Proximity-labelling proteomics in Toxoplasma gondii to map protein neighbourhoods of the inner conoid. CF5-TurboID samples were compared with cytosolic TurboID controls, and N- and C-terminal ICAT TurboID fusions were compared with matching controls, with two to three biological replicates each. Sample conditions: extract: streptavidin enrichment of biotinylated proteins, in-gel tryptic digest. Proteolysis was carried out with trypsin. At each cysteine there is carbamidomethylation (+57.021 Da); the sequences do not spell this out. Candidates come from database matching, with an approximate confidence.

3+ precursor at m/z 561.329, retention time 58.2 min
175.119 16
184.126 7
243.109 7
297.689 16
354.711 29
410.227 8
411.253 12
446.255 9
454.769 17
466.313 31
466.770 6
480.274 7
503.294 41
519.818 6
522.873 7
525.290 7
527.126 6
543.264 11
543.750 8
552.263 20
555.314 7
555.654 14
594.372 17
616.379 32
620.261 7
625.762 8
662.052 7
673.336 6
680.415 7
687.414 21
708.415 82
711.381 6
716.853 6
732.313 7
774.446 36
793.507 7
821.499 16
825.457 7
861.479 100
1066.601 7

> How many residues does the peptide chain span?
15 amino acid residues.

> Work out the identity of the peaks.
175.12 y1 +R | 503.29 y4 +SQL | 616.38 y5 +L | 687.41 y6 +A | 774.45 y7 +S | 861.48 y8 +S | 184.13 b3^2+ +RLP | 466.31 b4 +V | 594.37 b5 +Q | 297.69 b5^2+ | 708.42 b6 +N | 354.71 b6^2+ | 821.50 b7 +I | 411.25 b7^2+ | 454.77 b8^2+ +S | 1066.60 b10 +SA | 446.26 b8-17^2+ | 525.29 b10-17^2+ | 680.42 a6 | 793.51 a7 | 555.65 precursor-17^3+ | 243.11 int(QN)

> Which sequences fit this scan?
RLPVQNISSALSQLR
Reliability: 0.99
Alternatives: none

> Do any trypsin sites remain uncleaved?
The count is 1, after R1.

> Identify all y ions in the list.
y1, y4, y5, y6, y7 and y8.

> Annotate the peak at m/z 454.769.
m/z 454.769 = b8^2+; the first 8 residues (RLPVQNIS), charge 2+.

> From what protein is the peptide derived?
Uncharacterized protein (TGME49_217480, A0A125YJJ2), residues 1363 to 1377.